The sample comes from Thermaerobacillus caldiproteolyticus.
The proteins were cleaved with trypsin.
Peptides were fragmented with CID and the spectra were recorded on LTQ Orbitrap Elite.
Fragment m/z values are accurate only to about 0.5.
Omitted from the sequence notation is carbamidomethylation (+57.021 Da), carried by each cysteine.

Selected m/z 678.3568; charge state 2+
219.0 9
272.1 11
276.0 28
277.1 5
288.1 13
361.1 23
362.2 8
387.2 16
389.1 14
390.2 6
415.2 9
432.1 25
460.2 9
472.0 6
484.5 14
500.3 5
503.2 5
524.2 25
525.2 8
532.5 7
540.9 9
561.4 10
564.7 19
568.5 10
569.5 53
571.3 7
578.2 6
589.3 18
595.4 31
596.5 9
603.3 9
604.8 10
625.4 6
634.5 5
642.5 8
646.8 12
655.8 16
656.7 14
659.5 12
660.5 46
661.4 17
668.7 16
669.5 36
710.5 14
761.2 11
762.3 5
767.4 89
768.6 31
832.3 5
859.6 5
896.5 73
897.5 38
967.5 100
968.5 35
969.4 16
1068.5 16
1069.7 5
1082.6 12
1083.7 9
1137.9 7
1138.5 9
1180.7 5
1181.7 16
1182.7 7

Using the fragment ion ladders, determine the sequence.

The precursor at m/z 678.3568, charge 2+, has a neutral mass of 1354.699 Da.

Series: y; read from: C-terminus; start: water plus a proton (19.018):
y2 288.1: +269.1 = perhaps L/I + R (order unknown)
y3 387.2: +99.1 = V
y4 524.2: +137.0 = H
y5 595.4: +71.2 = A
y6 710.5: +115.1 = D
y7 767.4: +56.9 = G
y8 896.5: +129.1 = E
y9 967.5: +71.0 = A
Between the last y ion and the whole peptide (MH+): 388.2 = an unread stretch

b ladder as read from the N-terminus, with a proton (1.007) as the base:
b2 219.0: +218.0 = perhaps A + F, or A + M(+15.99), or M + S (order unknown)
b3 276.0: +57.0 = G
b4 389.1: +113.1 = L/I
b5 460.2: +71.1 = A
b6 589.3: +129.1 = E
b8 761.2: +171.9 = perhaps A + T, or D + G (order unknown)
b9 832.3: +71.1 = A
b10 969.4: +137.1 = H
b11 1068.5: +99.1 = V
b12 1181.7: +113.2 = L/I
Whole peptide (MH+, less water) minus the last b ion: 156.0 = R

Partial sequence: [218.0 Da]GLAEGDAHVLR. I and L are not distinguished.

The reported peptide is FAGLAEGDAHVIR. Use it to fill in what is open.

218.0: FA, 218.106 by calculation
The peptide's calculated mass is 1354.699 Da.

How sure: almost certain, 99%
Ion assignments:
m/z 288.1: y(2)
m/z 387.2: y(3)
m/z 524.2: y(4)
m/z 595.4: y(5)
m/z 710.5: y(6)
m/z 767.4: y(7)
m/z 896.5: y(8)
m/z 967.5: y(9)
m/z 484.5: y(9)^2
m/z 540.9: y(10)^2
m/z 569.5: y(11)^2
m/z 604.8: y(12)^2
m/z 219.0: b(2)
m/z 276.0: b(3)
m/z 389.1: b(4)
m/z 460.2: b(5)
m/z 589.3: b(6)
m/z 761.2: b(8)
m/z 832.3: b(9)
m/z 969.4: b(10)
m/z 1068.5: b(11)
m/z 1181.7: b(12)
m/z 578.2: y(5)-NH3
m/z 571.3: b(6)-H2O
m/z 361.1: a(4)
m/z 669.5: precursor-H2O^2
m/z 525.2: y(4) 13C
m/z 596.5: y(5) 13C
m/z 762.3: b(8) 13C
m/z 768.6: y(7) 13C
m/z 897.5: y(8) 13C
m/z 968.5: y(9) 13C
m/z 1182.7: b(12) 13C